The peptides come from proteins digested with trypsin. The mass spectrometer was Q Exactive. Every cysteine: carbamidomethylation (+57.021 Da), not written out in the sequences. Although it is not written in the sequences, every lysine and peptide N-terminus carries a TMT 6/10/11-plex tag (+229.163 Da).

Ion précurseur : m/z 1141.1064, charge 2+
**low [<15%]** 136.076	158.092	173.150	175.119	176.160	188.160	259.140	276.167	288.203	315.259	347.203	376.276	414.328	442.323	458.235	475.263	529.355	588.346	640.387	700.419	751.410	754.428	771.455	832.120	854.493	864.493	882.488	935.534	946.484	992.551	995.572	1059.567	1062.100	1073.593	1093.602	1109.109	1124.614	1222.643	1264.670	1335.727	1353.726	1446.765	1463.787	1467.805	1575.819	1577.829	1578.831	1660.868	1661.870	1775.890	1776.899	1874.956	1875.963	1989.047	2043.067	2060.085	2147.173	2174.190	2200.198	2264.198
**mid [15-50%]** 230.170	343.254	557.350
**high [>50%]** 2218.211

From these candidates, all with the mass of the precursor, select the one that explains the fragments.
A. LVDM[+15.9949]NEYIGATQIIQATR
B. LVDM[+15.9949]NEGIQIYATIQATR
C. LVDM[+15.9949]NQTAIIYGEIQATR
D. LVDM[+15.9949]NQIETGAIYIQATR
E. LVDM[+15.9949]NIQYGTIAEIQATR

Candidate D, LVDM[+15.9949]NQIETGAIYIQATR. Match counts for b and y ions: 10 for A, 10 for B, 12 for C, 19 for D and 12 for E.

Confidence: almost certain
Fragment matches:
Y immonium 136.076
y1-NH3 158.092
y1 175.119
cleaved tag 230.170
y2-NH3 259.140
y2 276.167
a1 315.259
b1 343.254
y3 347.203
a2 414.328
b2 442.323
y4-NH3 458.235
y4 475.263
a3 529.355
b3 557.350
y5 588.346
b4-CH4SO 640.387
y6 751.410
b5-CH4SO 754.428
y7 864.493
b6-CH4SO 882.488
y8 935.534
b6 946.484
y9 992.551
b7-CH4SO 995.572
b7 1059.567
y10 1093.602
parent-CH4SO^2 1109.109
b8-CH4SO 1124.614
y11 1222.643
y12 1335.727
b11-CH4SO 1353.726
y13-NH3 1446.765
y13 1463.787
y14 1577.829
y15-CH4SO 1660.868
y16-CH4SO 1775.890
y17-CH4SO 1874.956